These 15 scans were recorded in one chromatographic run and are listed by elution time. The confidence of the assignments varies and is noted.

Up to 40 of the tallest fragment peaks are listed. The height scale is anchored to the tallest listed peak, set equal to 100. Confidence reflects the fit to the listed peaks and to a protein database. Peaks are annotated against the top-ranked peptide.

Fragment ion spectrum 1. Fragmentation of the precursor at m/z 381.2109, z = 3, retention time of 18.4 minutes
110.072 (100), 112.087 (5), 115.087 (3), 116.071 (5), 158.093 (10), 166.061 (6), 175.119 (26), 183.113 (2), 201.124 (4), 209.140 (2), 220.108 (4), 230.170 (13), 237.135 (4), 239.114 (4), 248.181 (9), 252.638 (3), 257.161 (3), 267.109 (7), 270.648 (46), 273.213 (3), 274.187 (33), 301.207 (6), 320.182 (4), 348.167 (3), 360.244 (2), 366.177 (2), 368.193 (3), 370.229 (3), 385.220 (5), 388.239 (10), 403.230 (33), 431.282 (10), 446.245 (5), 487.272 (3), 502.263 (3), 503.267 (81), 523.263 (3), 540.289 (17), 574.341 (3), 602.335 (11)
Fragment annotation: 110.072 (H immonium) | 112.087 (R-NH3 immonium) | 158.093 (y1-NH3) | 175.119 (y1) | 209.140 (internal-VH-CO) | 230.170 (cleaved tag) | 237.135 (internal-VH) | 239.114 (internal-HE-CO) | 257.161 (y2-NH3) | 267.109 (internal-HE) | 270.648 (y4(2+)) | 273.213 (a1) | 274.187 (y2) | 301.207 (b1) | 320.182 (y5(2+)) | 348.167 (internal-VHE-H2O) | 360.244 (a2) | 366.177 (internal-VHE) | 370.229 (b2-H2O) | 385.220 (y3-H2O) | 388.239 (b2) | 403.230 (y3) | 503.267 (b3) | 523.263 (y4-NH3) | 540.289 (y4) | 574.341 (a4) | 602.335 (b4)
Putative peptide: [TMT6plex]-ASDVHEVR - 99%
Chemical formula: C45[13C]4H81N14[15N]O16; From protein: Pyruvate kinase PKM (PKM, P14618); Residues the ladder does not order: none

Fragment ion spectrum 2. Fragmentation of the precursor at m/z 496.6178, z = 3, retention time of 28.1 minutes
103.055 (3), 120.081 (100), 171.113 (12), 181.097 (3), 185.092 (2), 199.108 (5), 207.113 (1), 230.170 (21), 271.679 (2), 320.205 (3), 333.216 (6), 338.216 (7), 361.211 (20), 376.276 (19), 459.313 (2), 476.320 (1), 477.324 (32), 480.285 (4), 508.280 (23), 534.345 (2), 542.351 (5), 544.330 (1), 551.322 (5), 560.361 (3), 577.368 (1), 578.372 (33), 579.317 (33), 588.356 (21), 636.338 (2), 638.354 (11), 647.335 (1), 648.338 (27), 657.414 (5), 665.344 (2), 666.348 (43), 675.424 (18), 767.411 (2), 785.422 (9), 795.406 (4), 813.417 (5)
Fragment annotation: 120.081 (F immonium) | 230.170 (cleaved tag) | 333.216 (a1) | 361.211 (b1) | 376.276 (y1) | 480.285 (a2) | 508.280 (b2) | 551.322 (a3) | 579.317 (b3) | 638.354 (a4) | 648.338 (b4-H2O) | 666.348 (b4)
Putative peptide: [TMT6plex]-MFASWLFK[TMT6plex] - 85%; else something unlisted - 15%
Chemical formula: C68[13C]8H112N12[15N]2O14S; From protein: Ral GTPase-activating protein subunit alpha-2 (RALGAPA2, Q2PPJ7); Residues the ladder does not order: W5-F7

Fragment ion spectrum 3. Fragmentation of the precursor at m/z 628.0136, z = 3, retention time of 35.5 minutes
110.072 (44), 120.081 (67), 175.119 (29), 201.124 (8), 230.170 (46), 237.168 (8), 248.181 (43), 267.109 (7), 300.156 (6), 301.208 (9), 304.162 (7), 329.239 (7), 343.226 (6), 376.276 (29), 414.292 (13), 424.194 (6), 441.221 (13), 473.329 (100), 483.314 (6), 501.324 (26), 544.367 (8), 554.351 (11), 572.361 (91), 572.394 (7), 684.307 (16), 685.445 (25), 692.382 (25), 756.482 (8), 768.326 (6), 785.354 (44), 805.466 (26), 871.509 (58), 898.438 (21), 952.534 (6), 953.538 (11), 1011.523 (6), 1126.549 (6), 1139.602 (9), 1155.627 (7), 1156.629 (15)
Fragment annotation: 110.072 (H immonium) | 175.119 (y1) | 201.124 (internal-LS) | 230.170 (cleaved tag) | 267.109 (internal-EH) | 300.156 (internal-IAD) | 301.208 (b1) | 304.162 (y2) | 414.292 (b2) | 424.194 (y3-NH3) | 441.221 (y3) | 473.329 (a3) | 483.314 (b3-H2O) | 501.324 (b3) | 544.367 (a4) | 554.351 (b4-H2O) | 572.361 (b4) | 684.307 (y5) | 685.445 (b5) | 756.482 (b6) | 768.326 (y6-NH3) | 785.354 (y6) | 871.509 (b7) | 898.438 (y7) | 1011.523 (y8) | 1126.549 (y9)
Putative peptide: [TMT6plex]-ALSAIADLLTNEHER - 99%
Chemical formula: C78[13C]4H137N22[15N]O27; From protein: Catenin delta-1 (CTNND1, O60716); Residues the ladder does not order: N11-E12

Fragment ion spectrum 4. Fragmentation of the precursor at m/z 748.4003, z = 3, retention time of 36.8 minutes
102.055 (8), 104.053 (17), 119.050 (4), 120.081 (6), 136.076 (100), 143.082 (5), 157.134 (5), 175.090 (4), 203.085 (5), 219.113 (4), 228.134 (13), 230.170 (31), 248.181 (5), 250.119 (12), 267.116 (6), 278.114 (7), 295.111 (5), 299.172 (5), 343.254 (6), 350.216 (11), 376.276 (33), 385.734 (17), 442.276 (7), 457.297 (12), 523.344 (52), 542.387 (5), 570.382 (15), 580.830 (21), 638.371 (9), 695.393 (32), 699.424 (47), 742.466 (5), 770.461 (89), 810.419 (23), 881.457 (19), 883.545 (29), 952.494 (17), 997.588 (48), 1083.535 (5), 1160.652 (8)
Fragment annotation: 102.055 (E immonium) | 104.053 (M immonium) | 120.081 (F immonium) | 136.076 (Y immonium) | 143.082 (internal-AA) | 175.090 (internal-MA-CO) | 203.085 (internal-MA) | 228.134 (internal-NL) | 230.170 (cleaved tag) | 250.119 (internal-NY-CO) | 267.116 (internal-YM-CO) | 278.114 (internal-NY) | 295.111 (internal-YM) | 299.172 (internal-AIN) | 343.254 (b1) | 376.276 (y1) | 457.297 (b2) | 523.344 (y2) | 542.387 (a3) | 570.382 (b3) | 638.371 (y3) | 695.393 (y4) | 699.424 (b4) | 742.466 (a5) | 770.461 (b5) | 810.419 (y5) | 881.457 (y6) | 883.545 (b6) | 952.494 (y7) | 997.588 (b7) | 1083.535 (y8) | 1160.652 (b8)
Putative peptide: [TMT6plex]-LNLEAINYMAADGDFK[TMT6plex] - 99%
Chemical formula: C95[13C]8H161N21[15N]2O30S; From protein: Galectin-1 (LGALS1, P09382); Residues the ladder does not order: none

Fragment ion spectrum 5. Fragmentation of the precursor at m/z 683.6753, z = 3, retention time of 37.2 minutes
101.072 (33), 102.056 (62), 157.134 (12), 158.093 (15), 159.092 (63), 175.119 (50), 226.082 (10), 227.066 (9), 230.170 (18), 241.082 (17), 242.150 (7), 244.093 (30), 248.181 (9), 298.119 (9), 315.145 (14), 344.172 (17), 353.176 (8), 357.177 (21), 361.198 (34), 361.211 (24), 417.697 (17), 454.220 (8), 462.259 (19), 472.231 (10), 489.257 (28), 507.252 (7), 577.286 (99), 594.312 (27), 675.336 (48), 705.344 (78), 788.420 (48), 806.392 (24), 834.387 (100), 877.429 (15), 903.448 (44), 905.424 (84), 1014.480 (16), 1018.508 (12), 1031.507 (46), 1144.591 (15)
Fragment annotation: 101.072 (Q immonium) | 102.056 (E immonium) | 158.093 (y1-NH3) | 159.092 (W immonium) | 175.119 (y1) | 230.170 (cleaved tag) | 242.150 (internal-IQ) | 244.093 (internal-DQ) | 315.145 (internal-WQ) | 344.172 (y2-NH3) | 357.177 (internal-IQD) | 361.198 (y2) | 361.211 (b1) | 462.259 (b2) | 472.231 (y3-NH3) | 489.257 (y3) | 507.252 (y7-H2O(2+)) | 577.286 (b3) | 675.336 (y4) | 705.344 (b4) | 788.420 (y5) | 806.392 (a5) | 834.387 (b5) | 877.429 (a6) | 903.448 (y6) | 905.424 (b6) | 1014.480 (y7-NH3) | 1018.508 (b7) | 1031.507 (y7) | 1144.591 (y8)
Putative peptide: [TMT6plex]-MTDQEAIQDLWQWR - 99%
Chemical formula: C88[13C]4H138N23[15N]O27S; From protein: Nucleophosmin (NPM1, P06748); Residues the ladder does not order: none

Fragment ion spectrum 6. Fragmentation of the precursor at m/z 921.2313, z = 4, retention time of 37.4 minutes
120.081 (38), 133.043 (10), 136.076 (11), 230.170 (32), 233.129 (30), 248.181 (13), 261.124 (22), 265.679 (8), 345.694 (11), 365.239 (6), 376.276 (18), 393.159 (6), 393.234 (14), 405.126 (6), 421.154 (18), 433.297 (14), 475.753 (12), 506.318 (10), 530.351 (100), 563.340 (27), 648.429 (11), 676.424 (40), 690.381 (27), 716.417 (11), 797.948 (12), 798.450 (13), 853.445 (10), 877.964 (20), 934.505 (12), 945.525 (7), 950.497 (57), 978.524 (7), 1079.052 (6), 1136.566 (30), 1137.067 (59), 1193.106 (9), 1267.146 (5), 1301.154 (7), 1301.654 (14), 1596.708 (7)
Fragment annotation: 120.081 (F immonium) | 133.043 (C(cam) immonium) | 136.076 (Y immonium) | 230.170 (cleaved tag) | 233.129 (internal-PY-CO) | 261.124 (internal-PY) | 265.679 (y3(2+)) | 345.694 (y4(2+)) | 365.239 (a1) | 376.276 (y1) | 393.234 (b1) | 405.126 (internal-SSDD) | 421.154 (internal-PYC[Carbamidomethyl]) | 433.297 (y2) | 475.753 (y6(2+)) | 506.318 (b2) | 530.351 (y3) | 563.340 (b3) | 648.429 (a4) | 676.424 (b4) | 690.381 (y4) | 716.417 (b9(2+)) | 797.948 (b10(2+)) | 798.450 (b10(2+) M+1) | 853.445 (y5) | 877.964 (b11(2+)) | 934.505 (b12(2+)) | 945.525 (b7) | 950.497 (y6) | 1079.052 (b15(2+)) | 1136.566 (b16(2+)) | 1137.067 (b16(2+) M+1) | 1193.106 (b17(2+)) | 1301.154 (b19-H2O(2+)) | 1301.654 (b19-NH3(2+))
Putative peptide: [TMT6plex]-YLGIPGDK[TMT6plex]EYC[Carbamidomethyl]ISSDDLFSLPYC[Carbamidomethyl]PGK[TMT6plex] - 99%
Chemical formula: C159[13C]12H260N33[15N]3O49S2; From protein: Thioredoxin reductase 1, cytoplasmic (TXNRD1, Q16881); Residues the ladder does not order: P5-D7, K8-E9, S13-D15, F18-L20

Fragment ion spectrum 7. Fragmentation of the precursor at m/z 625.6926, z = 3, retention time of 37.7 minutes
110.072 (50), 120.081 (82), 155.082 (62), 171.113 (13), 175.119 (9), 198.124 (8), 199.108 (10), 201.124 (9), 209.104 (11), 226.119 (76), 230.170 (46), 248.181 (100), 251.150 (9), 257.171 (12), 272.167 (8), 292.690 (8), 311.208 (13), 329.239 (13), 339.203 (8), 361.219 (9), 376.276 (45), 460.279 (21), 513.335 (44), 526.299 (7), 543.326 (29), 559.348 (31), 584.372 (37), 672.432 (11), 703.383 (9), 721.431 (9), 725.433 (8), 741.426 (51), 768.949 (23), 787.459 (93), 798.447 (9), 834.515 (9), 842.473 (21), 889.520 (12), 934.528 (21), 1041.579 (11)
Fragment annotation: 120.081 (F immonium) | 175.119 (y1) | 230.170 (cleaved tag) | 272.167 (y5(2+)) | 329.239 (b1) | 460.279 (b2) | 526.299 (y5-NH3) | 543.326 (y5) | 559.348 (b3) | 672.432 (b4) | 741.426 (y7) | 787.459 (b5) | 842.473 (y8) | 934.528 (b6)
Putative peptide: [TMT6plex]-VMVLDFVTPTPLGTR - 99%
Chemical formula: C83[13C]4H144N19[15N]O23S; From protein: Thioredoxin reductase 1, cytoplasmic (TXNRD1, Q16881); Residues the ladder does not order: P9-T10, P11-T14

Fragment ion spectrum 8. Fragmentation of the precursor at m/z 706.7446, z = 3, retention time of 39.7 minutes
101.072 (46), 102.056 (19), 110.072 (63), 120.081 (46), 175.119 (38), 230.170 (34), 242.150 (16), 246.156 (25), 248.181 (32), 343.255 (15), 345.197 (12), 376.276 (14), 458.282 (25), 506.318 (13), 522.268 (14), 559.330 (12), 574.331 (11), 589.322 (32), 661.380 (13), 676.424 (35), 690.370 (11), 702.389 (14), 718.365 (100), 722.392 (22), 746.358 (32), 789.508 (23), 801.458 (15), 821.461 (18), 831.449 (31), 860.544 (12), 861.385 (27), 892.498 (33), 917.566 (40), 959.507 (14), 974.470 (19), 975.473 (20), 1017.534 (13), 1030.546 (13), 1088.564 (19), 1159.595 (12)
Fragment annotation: 101.072 (Q immonium) | 175.119 (y1) | 230.170 (cleaved tag) | 242.150 (internal-GLA) | 343.255 (b1) | 506.318 (b2) | 574.331 (y5) | 676.424 (b4) | 702.389 (y6) | 789.508 (b5) | 801.458 (y7) | 860.544 (b6) | 917.566 (b7) | 1017.534 (y9) | 1088.564 (y10)
Putative peptide: [TMT6plex]-LYIGLAGLATDVQTVAQR - 99%
Chemical formula: C92[13C]4H161N24[15N]O28; From protein: Proteasome subunit beta type-3 (PSMB3, P49720); Residues the ladder does not order: I3-G4, T10-D11, T14-Q17
Probably mixed in: [TMT6plex]-DLMELQALIDSHFEAR [z=3] - 246.156 (y2) | 458.282 (b2) | 522.268 (y4) | 589.322 (b3) | 718.365 (b4) | 746.358 (y6) | 831.449 (b5) | 861.385 (y7) | 959.507 (b6) | 974.470 (y8) | 1030.546 (b7)

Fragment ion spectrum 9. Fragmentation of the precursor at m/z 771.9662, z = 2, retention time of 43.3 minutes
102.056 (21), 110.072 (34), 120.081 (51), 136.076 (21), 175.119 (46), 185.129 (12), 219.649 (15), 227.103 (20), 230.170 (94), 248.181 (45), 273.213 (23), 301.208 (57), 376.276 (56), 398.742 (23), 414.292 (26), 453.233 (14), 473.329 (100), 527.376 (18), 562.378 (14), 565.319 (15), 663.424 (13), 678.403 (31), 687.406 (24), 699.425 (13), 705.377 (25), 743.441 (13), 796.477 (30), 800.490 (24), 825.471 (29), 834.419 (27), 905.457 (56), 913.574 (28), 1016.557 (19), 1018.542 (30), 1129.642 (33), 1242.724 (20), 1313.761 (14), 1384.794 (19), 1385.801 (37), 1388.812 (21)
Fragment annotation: 102.056 (E immonium) | 175.119 (y1) | 230.170 (cleaved tag) | 273.213 (a1) | 301.208 (b1) | 414.292 (b2) | 527.376 (b3) | 565.319 (y10(2+)) | 687.406 (b4) | 743.441 (y7) | 800.490 (b5) | 913.574 (b6) | 1016.557 (y9) | 1129.642 (y10) | 1242.724 (y11)
Putative peptide: [TMT6plex]-AILC[Carbamidomethyl]LLLGGVER - 99%
Chemical formula: C66[13C]4H124N17[15N]O18S; From protein: DNA replication licensing factor MCM3 (MCM3, P25205); Residues the ladder does not order: L7-E11
Probably mixed in: [TMT6plex]-NVFDEAILAALEPPEPK[TMT6plex] [z=3] - 376.276 (y1) | 473.329 (y2) | 699.425 (y4) | 705.377 (b4) | 796.477 (y5) | 834.419 (b5) | 905.457 (b6) | 1018.542 (b7)

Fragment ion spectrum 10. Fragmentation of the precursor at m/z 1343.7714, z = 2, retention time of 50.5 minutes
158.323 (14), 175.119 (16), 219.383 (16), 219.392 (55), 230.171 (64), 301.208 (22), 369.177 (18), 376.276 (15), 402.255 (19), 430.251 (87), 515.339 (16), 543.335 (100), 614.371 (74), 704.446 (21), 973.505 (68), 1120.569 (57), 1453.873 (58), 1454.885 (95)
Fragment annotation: 175.119 (y1) | 230.171 (cleaved tag) | 301.208 (b1) | 402.255 (a2) | 430.251 (b2) | 515.339 (a3) | 543.335 (b3) | 614.371 (b4) | 704.446 (y6) | 973.505 (b7) | 1120.569 (b8) | 1453.873 (y13) | 1454.885 (y13 M+1)
Putative peptide: [TMT6plex]-AELATEEFLPVTPILEGFVILR - 90%
Chemical formula: C124[13C]4H205N26[15N]O35; From protein: 26S proteasome non-ATPase regulatory subunit 2 (PSMD2, Q13200); Residues the ladder does not order: T5-E7, P10-E16, G17-L21

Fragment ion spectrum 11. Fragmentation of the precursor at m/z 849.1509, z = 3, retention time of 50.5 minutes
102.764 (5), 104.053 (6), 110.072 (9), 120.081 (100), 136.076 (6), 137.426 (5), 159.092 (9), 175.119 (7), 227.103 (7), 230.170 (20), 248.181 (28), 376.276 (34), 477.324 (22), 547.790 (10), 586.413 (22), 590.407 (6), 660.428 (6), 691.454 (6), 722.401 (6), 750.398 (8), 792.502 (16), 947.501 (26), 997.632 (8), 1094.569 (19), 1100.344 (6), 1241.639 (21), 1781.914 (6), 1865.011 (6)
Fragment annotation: 120.081 (F immonium) | 230.170 (cleaved tag) | 376.276 (y1) | 477.324 (y2) | 590.407 (y3) | 660.428 (b4) | 691.454 (y4) | 792.502 (y5) | 947.501 (b7) | 1094.569 (b8) | 1241.639 (b9)
Putative peptide: [TMT6plex]-GFLLDGDFFVAASLATTLTK[TMT6plex] - 90%
Chemical formula: C114[13C]8H191N23[15N]2O33; From protein: Coatomer subunit beta (COPB1, P53618); Residues the ladder does not order: G1-L4, D5-D7, V10-A15

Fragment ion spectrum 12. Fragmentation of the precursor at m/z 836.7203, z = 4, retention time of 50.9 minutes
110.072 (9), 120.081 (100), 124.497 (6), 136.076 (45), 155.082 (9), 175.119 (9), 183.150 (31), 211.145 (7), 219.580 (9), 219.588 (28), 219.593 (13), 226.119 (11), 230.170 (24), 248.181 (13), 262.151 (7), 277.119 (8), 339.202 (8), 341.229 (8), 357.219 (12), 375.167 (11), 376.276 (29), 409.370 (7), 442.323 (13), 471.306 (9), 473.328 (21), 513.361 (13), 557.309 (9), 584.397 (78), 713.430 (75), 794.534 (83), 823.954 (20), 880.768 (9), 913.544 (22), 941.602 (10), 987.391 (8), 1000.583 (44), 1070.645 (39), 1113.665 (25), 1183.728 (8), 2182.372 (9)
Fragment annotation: 120.081 (F immonium) | 136.076 (Y immonium) | 155.082 (internal-PG) | 175.119 (y1) | 183.150 (internal-PL-CO) | 211.145 (internal-PL) | 226.119 (internal-PQ) | 230.170 (cleaved tag) | 262.151 (y2) | 277.119 (internal-FE) | 339.202 (internal-LPQ) | 357.219 (y6(2+)) | 375.167 (internal-PGYG) | 442.323 (b2) | 513.361 (b3) | 584.397 (b4) | 713.430 (y6) | 794.534 (b6) | 913.544 (y8) | 941.602 (b7) | 1000.583 (y9) | 1070.645 (b8) | 1113.665 (y10) | 1183.728 (b9)
Putative peptide: [TMT6plex]-LVAAPLFELYDNAPGYGPIISSLPQLLSR - 90%
Chemical formula: C154[13C]4H248N35[15N]O43; From protein: Cleavage and polyadenylation specificity factor subunit 5 (NUDT21, O43809); Residues the ladder does not order: L1-V2, P5-L6, Y10-I19, S22-L23, P24-L27

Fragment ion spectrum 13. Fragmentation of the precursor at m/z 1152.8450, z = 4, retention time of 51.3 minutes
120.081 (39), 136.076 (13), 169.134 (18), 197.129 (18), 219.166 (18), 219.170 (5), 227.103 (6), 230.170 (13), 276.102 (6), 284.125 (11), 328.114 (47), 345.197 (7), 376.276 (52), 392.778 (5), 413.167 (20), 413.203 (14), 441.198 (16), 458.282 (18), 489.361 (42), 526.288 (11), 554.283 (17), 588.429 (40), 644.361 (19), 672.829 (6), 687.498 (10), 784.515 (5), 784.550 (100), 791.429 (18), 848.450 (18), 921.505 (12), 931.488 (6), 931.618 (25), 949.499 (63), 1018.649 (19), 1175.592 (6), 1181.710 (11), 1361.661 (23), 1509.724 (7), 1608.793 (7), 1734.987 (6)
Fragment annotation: 120.081 (F immonium) | 136.076 (Y immonium) | 169.134 (internal-VP-CO) | 197.129 (internal-VP) | 227.103 (internal-PE) | 230.170 (cleaved tag) | 276.102 (internal-SMG) | 284.125 (internal-PEG) | 328.114 (internal-PDD) | 345.197 (b1) | 376.276 (y1) | 392.778 (y5(2+)) | 413.167 (internal-PEGE) | 441.198 (internal-PDDL) | 458.282 (b2) | 489.361 (y2) | 554.283 (internal-PDDLL) | 588.429 (y3) | 644.361 (b3) | 687.498 (y4) | 784.550 (y5) | 791.429 (b4) | 848.450 (b5) | 921.505 (a6) | 931.488 (b6-H2O) | 931.618 (y6) | 949.499 (b6) | 1018.649 (y7) | 1175.592 (b8) | 1181.710 (y8) | 1361.661 (b10) | 1734.987 (y13)
Putative peptide: [TMT6plex]-DIWFGTPEGEFVSMGVISDGNSYGVPDDLLYSFPVVIK[TMT6plex] - 90%
Chemical formula: C209[13C]8H321N43[15N]2O63S; From protein: Malate dehydrogenase, cytoplasmic (MDH1, P40925); Residues the ladder does not order: P7-E8, G9-E10, F11-V25, P26-L30

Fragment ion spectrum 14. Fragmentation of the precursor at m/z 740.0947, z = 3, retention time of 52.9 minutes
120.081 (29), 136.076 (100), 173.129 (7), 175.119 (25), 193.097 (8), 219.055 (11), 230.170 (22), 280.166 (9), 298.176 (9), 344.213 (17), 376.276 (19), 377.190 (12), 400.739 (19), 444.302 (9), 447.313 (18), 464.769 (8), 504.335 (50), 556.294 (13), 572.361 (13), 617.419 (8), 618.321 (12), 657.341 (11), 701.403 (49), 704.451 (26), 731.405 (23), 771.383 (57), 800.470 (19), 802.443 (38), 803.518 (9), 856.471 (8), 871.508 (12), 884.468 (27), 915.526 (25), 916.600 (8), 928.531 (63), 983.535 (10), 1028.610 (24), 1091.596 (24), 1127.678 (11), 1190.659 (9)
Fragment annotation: 136.076 (Y immonium) | 175.119 (y1) | 230.170 (cleaved tag) | 444.302 (b2) | 572.361 (b3) | 618.321 (y5) | 701.403 (b4) | 731.405 (y6) | 800.470 (b5) | 802.443 (y7) | 871.508 (b6) | 915.526 (y8) | 928.531 (b7) | 1028.610 (y9) | 1091.596 (b8) | 1127.678 (y10) | 1190.659 (b9)
Putative peptide: [TMT6plex]-TIQEVAGYVLIALNTVER - 99%
Chemical formula: C97[13C]4H169N24[15N]O30; From protein: Epidermal growth factor receptor (EGFR, P00533); Residues the ladder does not order: T1-I2, N14-E17

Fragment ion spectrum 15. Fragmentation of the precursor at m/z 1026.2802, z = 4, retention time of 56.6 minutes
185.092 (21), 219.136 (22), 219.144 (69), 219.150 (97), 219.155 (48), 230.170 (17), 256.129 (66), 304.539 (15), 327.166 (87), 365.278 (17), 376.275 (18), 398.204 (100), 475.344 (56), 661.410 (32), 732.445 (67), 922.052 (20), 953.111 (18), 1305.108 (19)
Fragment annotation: 185.092 (b2) | 230.170 (cleaved tag) | 256.129 (b3) | 327.166 (b4) | 376.275 (y1) | 398.204 (b5) | 475.344 (y2) | 661.410 (y4) | 732.445 (y5)
Putative peptide: [Acetyl]-AAAAAVEAAAPMGALWGLVHDFVVGQQEGPADQVAADVK[TMT6plex] - 60%; else something unlisted - 40%

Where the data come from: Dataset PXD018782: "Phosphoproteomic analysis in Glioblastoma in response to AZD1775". The analysed material came from Homo sapiens. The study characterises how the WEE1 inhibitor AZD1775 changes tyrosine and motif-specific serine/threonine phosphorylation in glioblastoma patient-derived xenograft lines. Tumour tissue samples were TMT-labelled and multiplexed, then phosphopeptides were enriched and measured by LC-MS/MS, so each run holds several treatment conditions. The peptides come from proteins digested with trypsin. The technique used to fragment the peptides was HCD.